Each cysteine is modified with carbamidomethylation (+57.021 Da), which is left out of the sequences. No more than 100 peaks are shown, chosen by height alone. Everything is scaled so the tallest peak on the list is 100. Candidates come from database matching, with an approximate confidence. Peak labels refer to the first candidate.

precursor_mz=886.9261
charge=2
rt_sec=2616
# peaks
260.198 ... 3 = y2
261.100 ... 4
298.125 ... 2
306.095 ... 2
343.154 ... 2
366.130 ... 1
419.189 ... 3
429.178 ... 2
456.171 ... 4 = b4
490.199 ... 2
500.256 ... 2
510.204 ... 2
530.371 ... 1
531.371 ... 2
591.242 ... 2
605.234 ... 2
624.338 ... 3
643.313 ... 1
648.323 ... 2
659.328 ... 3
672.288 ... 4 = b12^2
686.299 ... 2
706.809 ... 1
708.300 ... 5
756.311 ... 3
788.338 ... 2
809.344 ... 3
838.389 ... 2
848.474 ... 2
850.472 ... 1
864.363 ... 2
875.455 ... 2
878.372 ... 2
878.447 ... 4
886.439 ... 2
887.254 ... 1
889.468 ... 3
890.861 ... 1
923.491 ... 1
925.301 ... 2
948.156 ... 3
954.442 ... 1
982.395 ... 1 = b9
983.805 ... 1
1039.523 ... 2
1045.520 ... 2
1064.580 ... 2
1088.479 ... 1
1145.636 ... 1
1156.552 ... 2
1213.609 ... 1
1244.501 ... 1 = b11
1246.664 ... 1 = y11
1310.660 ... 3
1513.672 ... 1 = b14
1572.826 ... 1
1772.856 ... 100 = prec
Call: (pyro)-QQSEANFHGFDVAVLK
Reliability: 0.90
Modifications: cyclisation to pyroglutamate on the N-terminus | Monoisotopic mass: 1771.8529 Da | Intensity explained: 54%

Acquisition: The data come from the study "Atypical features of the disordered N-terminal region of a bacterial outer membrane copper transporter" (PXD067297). The sample was obtained from Caulobacter vibrioides NA1000. Recorded for this sample: strain: NA1000; medium: PYE. Proteolytic enzyme: trypsin. The mass spectrometer was timsTOF Pro.